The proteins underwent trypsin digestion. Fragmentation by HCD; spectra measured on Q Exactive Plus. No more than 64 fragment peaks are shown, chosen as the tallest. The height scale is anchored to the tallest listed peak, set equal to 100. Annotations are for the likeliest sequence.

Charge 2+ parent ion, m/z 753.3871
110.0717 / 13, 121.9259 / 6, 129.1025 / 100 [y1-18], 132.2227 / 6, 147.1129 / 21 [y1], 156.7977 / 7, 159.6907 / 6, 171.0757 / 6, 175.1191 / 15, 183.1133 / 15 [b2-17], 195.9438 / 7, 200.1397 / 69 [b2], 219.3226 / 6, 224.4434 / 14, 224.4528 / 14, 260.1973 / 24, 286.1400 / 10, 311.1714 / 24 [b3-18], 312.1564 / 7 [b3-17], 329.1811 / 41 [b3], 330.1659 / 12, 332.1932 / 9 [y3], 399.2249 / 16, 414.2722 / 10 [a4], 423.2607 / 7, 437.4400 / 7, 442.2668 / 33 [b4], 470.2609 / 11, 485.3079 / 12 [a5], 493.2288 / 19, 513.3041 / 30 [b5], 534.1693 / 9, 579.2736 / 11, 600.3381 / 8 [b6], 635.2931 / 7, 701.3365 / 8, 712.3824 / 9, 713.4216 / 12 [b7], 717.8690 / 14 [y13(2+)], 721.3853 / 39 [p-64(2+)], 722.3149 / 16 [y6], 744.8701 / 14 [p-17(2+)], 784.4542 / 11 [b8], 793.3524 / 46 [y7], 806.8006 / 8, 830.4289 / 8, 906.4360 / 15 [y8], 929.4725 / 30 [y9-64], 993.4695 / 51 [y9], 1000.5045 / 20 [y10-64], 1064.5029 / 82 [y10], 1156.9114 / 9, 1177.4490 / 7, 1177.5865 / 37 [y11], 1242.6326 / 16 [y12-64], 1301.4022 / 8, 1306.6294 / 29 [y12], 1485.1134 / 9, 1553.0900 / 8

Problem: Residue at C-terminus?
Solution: Residue: lysine (K).

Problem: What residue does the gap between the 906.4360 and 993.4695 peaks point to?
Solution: The match is serine (S): gap 87.0335, residue mass 87.0320.

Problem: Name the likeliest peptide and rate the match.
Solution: AKEIASLANEM[Oxidation]NAK
Conf.: 99%

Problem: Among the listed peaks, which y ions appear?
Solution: y1, y3, y6, y7, y8, y9, y10, y11, y12 and y13.

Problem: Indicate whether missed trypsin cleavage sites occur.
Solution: The sequence shows 1: after K2.

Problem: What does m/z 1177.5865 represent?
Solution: m/z 1177.5865 is identified as y11, representing the last 11 residues (IASLANEMNAK), charge 1+.